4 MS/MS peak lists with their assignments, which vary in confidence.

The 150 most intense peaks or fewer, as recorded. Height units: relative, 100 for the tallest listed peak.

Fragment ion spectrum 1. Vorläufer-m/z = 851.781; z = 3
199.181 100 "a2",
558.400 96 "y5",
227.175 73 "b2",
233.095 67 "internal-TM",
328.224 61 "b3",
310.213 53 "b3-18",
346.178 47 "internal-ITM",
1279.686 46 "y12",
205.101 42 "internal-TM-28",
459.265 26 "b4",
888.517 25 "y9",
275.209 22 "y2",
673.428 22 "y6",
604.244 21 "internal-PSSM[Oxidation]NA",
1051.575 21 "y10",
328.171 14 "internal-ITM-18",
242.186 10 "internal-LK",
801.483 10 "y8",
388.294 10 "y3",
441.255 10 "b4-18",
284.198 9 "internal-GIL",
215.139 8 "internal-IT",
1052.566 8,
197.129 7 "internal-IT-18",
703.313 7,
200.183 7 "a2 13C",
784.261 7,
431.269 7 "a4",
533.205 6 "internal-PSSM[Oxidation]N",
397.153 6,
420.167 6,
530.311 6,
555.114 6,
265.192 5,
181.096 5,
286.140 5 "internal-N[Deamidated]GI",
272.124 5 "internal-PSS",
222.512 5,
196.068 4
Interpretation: IITMLPSSM[Oxidation]NAVEVYSGAN[Deamidated]GILKK
P(correct): 90%

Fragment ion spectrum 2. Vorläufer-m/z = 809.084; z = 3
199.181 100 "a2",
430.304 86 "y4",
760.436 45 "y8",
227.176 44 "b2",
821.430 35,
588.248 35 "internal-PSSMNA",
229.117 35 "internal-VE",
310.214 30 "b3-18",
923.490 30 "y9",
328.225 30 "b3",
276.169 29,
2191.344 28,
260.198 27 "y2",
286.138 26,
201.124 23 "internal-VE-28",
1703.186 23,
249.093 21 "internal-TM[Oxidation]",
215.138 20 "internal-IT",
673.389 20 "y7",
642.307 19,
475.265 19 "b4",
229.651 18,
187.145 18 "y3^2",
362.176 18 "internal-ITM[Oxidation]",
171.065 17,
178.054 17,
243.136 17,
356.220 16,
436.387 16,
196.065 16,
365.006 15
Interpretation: IITM[Oxidation]LPSSMNAVEVYSGAN[Deamidated]GILK
P(correct): 75%
Runners-up: other (25%)

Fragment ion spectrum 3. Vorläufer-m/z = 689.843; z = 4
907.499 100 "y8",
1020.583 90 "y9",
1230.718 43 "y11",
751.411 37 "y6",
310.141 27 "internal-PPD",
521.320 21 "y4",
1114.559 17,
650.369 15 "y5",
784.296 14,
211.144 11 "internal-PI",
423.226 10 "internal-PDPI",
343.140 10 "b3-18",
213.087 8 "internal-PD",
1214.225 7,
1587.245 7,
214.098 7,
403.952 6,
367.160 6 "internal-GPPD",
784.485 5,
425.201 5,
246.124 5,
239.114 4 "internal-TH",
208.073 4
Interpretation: SSWWTHVEM[Oxidation]GPPDPILGVTEAFKR
P(correct): 75%
Runners-up: SSWW[Oxidation]THVEMGPPDPILGVTEAFKR (10%); other (15%)
These differ only in where the modification sits.

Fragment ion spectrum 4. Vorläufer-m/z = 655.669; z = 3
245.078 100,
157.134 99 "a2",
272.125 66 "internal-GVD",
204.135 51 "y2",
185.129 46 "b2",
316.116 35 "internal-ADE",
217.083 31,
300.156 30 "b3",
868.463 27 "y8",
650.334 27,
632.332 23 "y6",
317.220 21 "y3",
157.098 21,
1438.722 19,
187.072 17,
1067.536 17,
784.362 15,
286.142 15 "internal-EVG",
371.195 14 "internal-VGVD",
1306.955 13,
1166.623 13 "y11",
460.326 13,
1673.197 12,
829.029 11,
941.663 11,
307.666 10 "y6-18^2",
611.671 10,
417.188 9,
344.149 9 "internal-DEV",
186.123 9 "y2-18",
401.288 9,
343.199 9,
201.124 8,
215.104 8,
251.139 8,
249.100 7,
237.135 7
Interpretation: LADEVGVDVAQHVAEDLGK
P(correct): 90%

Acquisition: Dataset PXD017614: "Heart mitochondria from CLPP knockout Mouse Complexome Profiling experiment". Sampled organism(s): Mus musculus. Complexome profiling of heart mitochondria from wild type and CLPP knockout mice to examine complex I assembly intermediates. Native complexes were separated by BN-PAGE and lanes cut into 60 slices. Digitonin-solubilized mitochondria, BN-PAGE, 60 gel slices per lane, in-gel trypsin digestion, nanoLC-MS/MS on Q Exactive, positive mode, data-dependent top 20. Digestion enzyme: trypsin. Analysis was carried out on Q Exactive. Where isotope peaks gave a fragment's charge, it was converted to its singly charged m/z.